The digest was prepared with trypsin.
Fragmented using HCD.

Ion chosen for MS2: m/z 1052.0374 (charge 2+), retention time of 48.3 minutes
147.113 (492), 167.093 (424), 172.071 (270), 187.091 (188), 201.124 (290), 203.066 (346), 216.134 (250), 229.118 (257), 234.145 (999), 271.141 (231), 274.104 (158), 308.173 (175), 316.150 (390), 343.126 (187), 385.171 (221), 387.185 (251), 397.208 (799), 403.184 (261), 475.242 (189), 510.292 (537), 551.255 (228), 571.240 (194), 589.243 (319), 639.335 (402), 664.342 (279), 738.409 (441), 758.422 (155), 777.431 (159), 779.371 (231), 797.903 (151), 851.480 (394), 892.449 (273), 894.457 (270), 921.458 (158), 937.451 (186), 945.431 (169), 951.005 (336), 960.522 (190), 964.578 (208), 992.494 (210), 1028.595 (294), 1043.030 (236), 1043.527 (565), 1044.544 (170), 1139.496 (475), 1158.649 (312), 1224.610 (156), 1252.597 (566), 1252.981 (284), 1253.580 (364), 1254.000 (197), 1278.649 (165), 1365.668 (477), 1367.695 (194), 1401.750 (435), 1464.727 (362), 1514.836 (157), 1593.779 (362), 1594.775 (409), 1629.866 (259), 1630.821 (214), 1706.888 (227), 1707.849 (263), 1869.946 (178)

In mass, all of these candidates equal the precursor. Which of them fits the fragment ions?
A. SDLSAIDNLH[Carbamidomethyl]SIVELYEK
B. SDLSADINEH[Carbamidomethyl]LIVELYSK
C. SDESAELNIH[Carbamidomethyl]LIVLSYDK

Which one? B, SDLSADINEH[Carbamidomethyl]LIVELYSK. The matched b and y ions number 8 for A, 26 for B and 4 for C.

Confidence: probable
Ion assignments: 147.113 (y1), 201.124 (internal-LS), 203.066 (b2), 216.134 (y2-H2O), 229.118 (internal-DL), 234.145 (y2), 274.104 (internal-SAD), 308.173 (internal-H[Carbamidomethyl]L), 316.150 (b3), 385.171 (b4-H2O), 387.185 (internal-DLSA), 397.208 (y3), 403.184 (b4), 510.292 (y4), 551.255 (internal-INEH[Carbamidomethyl]), 571.240 (b6-H2O), 589.243 (b6), 639.335 (y5), 738.409 (y6), 851.480 (y7), 894.457 (y15++), 945.431 (b9), 951.005 (y16++), 964.578 (y8), 1043.030 (precursor-H2O++), 1043.527 (precursor-NH3++), 1139.496 (b10), 1158.649 (y9), 1252.597 (b11), 1365.668 (b12), 1401.750 (y11), 1464.727 (b13), 1514.836 (y12), 1593.779 (b14), 1594.775 (b14 iso1), 1629.866 (y13), 1706.888 (b15), 1869.946 (b16)